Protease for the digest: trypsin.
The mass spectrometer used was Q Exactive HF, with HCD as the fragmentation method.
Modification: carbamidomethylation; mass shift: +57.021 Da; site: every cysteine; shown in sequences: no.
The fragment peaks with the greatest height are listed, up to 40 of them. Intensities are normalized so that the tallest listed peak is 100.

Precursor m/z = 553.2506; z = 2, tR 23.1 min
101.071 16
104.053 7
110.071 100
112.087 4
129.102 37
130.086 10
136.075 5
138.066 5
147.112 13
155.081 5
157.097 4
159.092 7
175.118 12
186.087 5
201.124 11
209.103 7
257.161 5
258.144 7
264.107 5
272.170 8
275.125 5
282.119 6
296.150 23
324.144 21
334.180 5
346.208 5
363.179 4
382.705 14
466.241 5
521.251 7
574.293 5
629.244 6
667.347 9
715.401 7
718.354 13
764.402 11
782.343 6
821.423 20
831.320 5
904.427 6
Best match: HWAM[Oxidation]SMAQK [probable]; alternatively HWAMSM[Oxidation]AQK [unlikely]
Mods: oxidation on M4
Calculated monoisotopic mass: 1104.4845 Da
Bonds covered: 5 of 8
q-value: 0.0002
Precursor neutral mass: 1104.487 Da
Residues the ladder does not order: H1-W2, A3-S5
Matched peaks for the first candidate:
101.071 16 imm Q
104.053 7 imm M
110.071 100 imm H
112.087 4 ?
129.102 37 y1-H2O
130.086 10 y1-NH3
136.075 5 ?
138.066 5 ?
147.112 13 y1
155.081 5 ?
157.097 4 ?
159.092 7 imm W
175.118 12 ?
186.087 5 ?
201.124 11 ?
209.103 7 ?
257.161 5 y2-H2O
258.144 7 y2-NH3
264.107 5 ?
272.170 8 ?
275.125 5 ?
282.119 6 ?
296.150 23 a2
324.144 21 b2
334.180 5 ?
346.208 5 y3
363.179 4 ?
382.705 14 ?
466.241 5 ?
521.251 7 ?
574.293 5 ?
629.244 6 b5
667.347 9 ?
715.401 7 ?
718.354 13 y7-CH4SO
764.402 11 ?
782.343 6 y7
821.423 20 ?
831.320 5 b7
904.427 6 y8-CH4SO